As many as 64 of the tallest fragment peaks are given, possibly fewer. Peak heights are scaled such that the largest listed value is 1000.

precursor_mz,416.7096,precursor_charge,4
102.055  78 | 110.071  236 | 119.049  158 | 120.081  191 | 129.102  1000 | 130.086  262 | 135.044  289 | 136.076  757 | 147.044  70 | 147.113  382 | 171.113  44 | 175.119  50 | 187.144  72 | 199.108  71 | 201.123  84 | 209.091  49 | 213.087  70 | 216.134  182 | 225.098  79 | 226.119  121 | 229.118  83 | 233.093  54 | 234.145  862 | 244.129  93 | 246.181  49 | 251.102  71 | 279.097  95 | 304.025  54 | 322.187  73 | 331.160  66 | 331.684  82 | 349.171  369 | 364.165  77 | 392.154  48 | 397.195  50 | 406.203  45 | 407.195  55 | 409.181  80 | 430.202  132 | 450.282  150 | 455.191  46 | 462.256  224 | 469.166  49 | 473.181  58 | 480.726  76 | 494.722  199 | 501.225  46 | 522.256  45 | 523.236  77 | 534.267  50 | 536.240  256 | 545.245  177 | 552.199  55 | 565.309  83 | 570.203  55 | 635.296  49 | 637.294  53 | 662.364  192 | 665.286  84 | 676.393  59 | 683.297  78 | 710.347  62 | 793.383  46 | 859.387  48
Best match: YDKIDSHETILDSK
Reliability: 99%
Modified residues: none
Formula: C72H114N18O27
Calculated mass: 1662.8101 Da
Share of listed intensity explained: 67%
Observed mass: 1662.809 Da
Ions assigned:
147.113	y1
234.145	y2
349.171	y3
462.256	y4
676.393	y6
279.097	b2
407.195	b3
635.296	b5
859.387	b7
430.202	b7^2+
494.722	b8^2+
545.245	b9^2+
129.102	y1-H2O
130.086	y1-NH3
216.134	y2-H2O
331.160	y3-H2O
536.240	b9-H2O^2+
251.102	a2
201.123	internal ID-CO
225.098	internal SH
229.118	internal ID
244.129	internal DK
455.191	internal SHET
469.166	internal DSHE
102.055	Imm-E
110.071	Imm-H
136.076	Imm-Y

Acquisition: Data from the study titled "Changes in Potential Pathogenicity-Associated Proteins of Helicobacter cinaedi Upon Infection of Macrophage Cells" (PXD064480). Sample source (organism): Helicobacter cinaedi CCUG 18818 = ATCC BAA-847. Bacterial cells lysed in SDS/urea, reduced with DTT, alkylated with iodoacetamide, trypsin digested, StageTip desalted; nanoLC on 50 cm C18 column, Q Exactive HF-X DDA top-15 HCD; Mascot and X! Tandem search. Conditions of this sample: strain: ATCC BAA-847. The protease used was trypsin.